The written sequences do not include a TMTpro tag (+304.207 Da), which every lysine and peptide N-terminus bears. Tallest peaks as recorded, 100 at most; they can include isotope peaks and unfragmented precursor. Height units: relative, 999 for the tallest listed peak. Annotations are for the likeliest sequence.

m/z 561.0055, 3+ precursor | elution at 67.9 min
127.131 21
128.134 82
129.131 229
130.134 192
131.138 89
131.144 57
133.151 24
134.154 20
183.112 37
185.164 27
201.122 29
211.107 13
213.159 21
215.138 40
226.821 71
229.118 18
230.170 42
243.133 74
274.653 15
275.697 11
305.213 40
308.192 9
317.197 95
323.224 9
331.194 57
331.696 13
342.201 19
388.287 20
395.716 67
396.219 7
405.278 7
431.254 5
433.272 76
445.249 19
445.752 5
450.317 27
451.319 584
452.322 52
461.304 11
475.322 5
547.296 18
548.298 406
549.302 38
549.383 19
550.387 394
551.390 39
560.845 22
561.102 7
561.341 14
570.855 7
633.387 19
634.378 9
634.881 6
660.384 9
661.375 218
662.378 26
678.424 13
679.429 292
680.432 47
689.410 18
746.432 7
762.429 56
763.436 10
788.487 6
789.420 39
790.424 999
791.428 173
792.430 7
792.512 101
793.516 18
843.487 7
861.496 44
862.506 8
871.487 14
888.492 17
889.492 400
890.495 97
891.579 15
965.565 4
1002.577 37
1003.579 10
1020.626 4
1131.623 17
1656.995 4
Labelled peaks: {"451.319": "y1", "550.387": "y2", "275.697": "y2++", "679.429": "y3", "792.512": "y4", "891.579": "y5", "1020.626": "y6", "433.272": "b1", "548.298": "b2", "790.424": "b4", "889.492": "b5", "1002.577": "b6", "1131.623": "b7", "871.487": "b5-H2O", "405.278": "a1", "633.387": "a3", "762.429": "a4", "861.496": "a5", "185.164": "VI-CO internal", "201.122": "DI-CO internal", "213.159": "VI internal", "215.138": "IE-CO internal", "229.118": "DI internal", "243.133": "IE internal", "342.201": "IEV internal", "305.213": "cleaved tag", "127.131": "tag reporter", "128.134": "tag reporter", "129.131": "tag reporter", "130.134": "tag reporter", "131.138": "tag reporter", "131.144": "tag reporter", "133.151": "tag reporter", "134.154": "tag reporter", "452.322": "y1 isotope", "549.302": "b2 isotope", "551.390": "y2 isotope", "680.432": "y3 isotope", "763.436": "a4 isotope", "791.428": "b4 isotope", "792.430": "b4 2nd isotope", "793.516": "y4 isotope", "862.506": "a5 isotope", "890.495": "b5 isotope", "1003.579": "b6 isotope"}
Match: QDIEVIEVK - 99%
Formula: C63[13C]14H131N13[15N]4O23
Matched intensity: 83%
Bond coverage: 8 of 8
From protein: DUF3108 domain-containing protein (Bd0042, Q6MRN3)
Protein positions: 119-127
Species: Bdellovibrio bacteriovorus
Observed mass: 1679.995 Da

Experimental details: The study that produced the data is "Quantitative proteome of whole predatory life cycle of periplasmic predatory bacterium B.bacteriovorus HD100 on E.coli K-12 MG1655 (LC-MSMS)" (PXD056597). Source species: Bdellovibrio bacteriovorus HD100. Experimental condition: strain: HD100 and K-12 MG1655; material: cell pellet; genotype: wild type; medium: Ca/HEPES buffer. Proteins were subjected to digestion with trypsin. Tandem mass spectra were obtained on Orbitrap Fusion Lumos.